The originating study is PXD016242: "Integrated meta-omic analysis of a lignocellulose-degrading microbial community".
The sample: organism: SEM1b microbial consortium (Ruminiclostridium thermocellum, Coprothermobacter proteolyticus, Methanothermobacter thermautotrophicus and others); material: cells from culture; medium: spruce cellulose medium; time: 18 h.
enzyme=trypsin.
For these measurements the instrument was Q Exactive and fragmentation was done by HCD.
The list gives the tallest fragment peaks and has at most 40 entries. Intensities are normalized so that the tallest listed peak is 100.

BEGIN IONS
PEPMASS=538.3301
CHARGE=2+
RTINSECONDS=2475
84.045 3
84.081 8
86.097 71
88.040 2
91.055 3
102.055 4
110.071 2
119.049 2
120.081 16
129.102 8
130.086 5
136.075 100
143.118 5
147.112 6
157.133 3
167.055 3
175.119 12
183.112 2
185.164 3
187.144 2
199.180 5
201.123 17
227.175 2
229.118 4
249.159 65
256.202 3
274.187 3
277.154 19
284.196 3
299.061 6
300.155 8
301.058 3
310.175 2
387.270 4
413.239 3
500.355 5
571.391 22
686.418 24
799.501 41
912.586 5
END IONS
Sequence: YLLDALLVR, probability 0.99
Mods: none
Elemental formula: C51H86N12O13
Error: +1.8 ppm
Intensity explained: 82%
Protein's organism: Acetivibrio thermocellus
Peak labels: imm(L/I) (86.10), imm(D) (88.04), imm(Y) (136.08), y1 (175.12), internal-LL-CO (199.18), internal-LD-CO (201.12), internal-LL (227.18), internal-LD (229.12), a2 (249.16), y2 (274.19), b2 (277.15), internal-LDA (300.16), y3 (387.27), internal-LLDA (413.24), y4 (500.36), y5 (571.39), y6 (686.42), y7 (799.50), y8 (912.59)